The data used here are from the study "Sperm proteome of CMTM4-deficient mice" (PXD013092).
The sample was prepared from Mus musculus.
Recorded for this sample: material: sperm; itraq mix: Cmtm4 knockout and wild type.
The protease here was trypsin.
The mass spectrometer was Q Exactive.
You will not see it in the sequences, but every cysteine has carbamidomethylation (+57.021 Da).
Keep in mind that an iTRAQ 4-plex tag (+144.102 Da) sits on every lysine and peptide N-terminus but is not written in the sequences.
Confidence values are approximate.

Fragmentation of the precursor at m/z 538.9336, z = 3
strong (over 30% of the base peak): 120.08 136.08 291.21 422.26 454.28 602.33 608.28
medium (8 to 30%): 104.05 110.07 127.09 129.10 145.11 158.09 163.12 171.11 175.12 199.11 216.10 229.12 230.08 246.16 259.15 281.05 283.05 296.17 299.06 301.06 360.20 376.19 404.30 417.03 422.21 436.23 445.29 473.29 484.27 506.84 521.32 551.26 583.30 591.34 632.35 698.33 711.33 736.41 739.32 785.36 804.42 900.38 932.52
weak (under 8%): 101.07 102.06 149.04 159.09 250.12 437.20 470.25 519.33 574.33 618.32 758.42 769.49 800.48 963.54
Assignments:
102.06 → imm E
120.08 → imm F
145.11 → whole tag
158.09 → y1-NH3
175.12 → y1
246.16 → b1
360.20 → b3
436.23 → y4
445.29 → a4
473.29 → b4
574.33 → a5
583.30 → y5
602.33 → b5
698.33 → y6
785.36 → y7
900.38 → y8
Best candidate: TGGLEIDSDFGGFR (prob. 0.99)
Precursor error: -1.1 ppm
Matched intensity: 24%
Bond coverage: 10 of 13
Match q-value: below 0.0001